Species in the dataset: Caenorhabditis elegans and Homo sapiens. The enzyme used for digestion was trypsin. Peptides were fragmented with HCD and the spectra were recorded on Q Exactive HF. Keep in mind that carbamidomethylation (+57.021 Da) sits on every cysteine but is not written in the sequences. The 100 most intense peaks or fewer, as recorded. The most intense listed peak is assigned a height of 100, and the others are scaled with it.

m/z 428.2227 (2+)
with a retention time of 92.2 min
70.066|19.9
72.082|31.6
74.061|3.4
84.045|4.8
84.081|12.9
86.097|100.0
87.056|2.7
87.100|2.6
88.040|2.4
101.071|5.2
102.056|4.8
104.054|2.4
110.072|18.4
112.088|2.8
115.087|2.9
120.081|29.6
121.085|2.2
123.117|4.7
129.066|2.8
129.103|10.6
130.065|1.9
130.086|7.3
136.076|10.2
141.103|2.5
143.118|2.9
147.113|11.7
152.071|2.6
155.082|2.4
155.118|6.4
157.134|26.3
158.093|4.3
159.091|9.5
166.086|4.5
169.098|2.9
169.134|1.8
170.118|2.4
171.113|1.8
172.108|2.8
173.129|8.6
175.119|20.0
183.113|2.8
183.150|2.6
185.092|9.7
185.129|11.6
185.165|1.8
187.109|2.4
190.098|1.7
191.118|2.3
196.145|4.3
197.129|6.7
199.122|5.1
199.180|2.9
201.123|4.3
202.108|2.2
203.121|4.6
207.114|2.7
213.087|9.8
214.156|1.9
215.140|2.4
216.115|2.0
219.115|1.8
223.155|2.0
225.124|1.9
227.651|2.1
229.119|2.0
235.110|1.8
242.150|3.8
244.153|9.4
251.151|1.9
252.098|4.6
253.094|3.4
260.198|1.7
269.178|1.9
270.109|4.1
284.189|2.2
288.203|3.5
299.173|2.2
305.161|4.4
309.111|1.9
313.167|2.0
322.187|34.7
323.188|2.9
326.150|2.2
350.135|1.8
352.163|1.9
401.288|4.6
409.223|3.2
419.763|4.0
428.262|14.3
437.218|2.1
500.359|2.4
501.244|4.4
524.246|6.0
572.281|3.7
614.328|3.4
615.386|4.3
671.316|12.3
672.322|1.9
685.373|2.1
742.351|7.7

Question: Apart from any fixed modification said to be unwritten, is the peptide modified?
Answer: Negative.

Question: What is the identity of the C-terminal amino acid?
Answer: Arginine (R).

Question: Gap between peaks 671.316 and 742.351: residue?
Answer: Observed difference: 71.035. Matching residue: alanine (A). Residue mass: 71.037.

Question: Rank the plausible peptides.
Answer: LAFSDFR
Estimated confidence: 99%

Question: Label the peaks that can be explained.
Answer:
immonium L/I: 86.097
immonium L/I isotope: 87.100
immonium D: 88.040
immonium R-NH3: 112.088
immonium F: 120.081
immonium F isotope: 121.085
a2: 157.134
y1-NH3: 158.093
y1: 175.119
b2: 185.129
int. AF-CO: 191.118
int. FS-CO: 207.114
int. AF: 219.115
int. FS: 235.110
y2-NH3: 305.161
y2: 322.187
y2 isotope: 323.188
int. FSD: 350.135
y3: 437.218
y4: 524.246
y5: 671.316
y5 isotope: 672.322
y6: 742.351

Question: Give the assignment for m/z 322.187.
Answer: The m/z 322.187 peak is y2, meaning the last 2 residues (FR), charge 1+.

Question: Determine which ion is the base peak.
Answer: For m/z 86.097, the assignment is immonium L/I: the immonium ion of leucine or isoleucine.